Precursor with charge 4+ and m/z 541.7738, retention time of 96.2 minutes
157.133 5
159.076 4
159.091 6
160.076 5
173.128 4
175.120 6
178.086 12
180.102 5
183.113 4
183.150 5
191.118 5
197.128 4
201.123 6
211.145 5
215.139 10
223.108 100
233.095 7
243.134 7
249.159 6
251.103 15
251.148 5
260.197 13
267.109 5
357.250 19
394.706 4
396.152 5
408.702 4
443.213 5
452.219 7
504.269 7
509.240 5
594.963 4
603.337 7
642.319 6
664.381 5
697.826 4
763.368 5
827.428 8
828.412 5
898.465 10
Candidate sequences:
1) SYLEEHLGHSIASHVDELK (prob. 0.90)
Modified residues: none | Chemical formula: C95H146N26O32 | Calculated monoisotopic mass: 2163.0596 Da | Error: +3.0 ppm | Explained intensity: 61% | Protein match: Large ribosomal subunit protein mL49 (mrpl-49, Q21939) | Species: Caenorhabditis elegans | Residues whose order the peaks leave open: S1-Y2, L3-I11, S13-H14, D16-E17, L18-K19
Peak annotations: [(159.08, "AS internal"), (173.13, "SI-CO internal"), (183.11, "SI-H2O internal"), (201.12, "SI internal"), (215.14, "LE-CO internal"), (223.11, "a2"), (233.10, "b2-H2O"), (243.13, "LE internal"), (251.10, "b2"), (260.20, "y2"), (267.11, "EH internal"), (396.15, "EEH internal"), (504.27, "y4"), (509.24, "LEEH internal"), (603.34, "y5"), (827.43, "y7"), (898.47, "y8")]

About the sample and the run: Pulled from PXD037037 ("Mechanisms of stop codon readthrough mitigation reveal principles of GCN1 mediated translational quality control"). The study's record names Caenorhabditis elegans and Homo sapiens. The peptides result from digestion with trypsin. The spectra come from Q Exactive HF, and fragmentation was by HCD.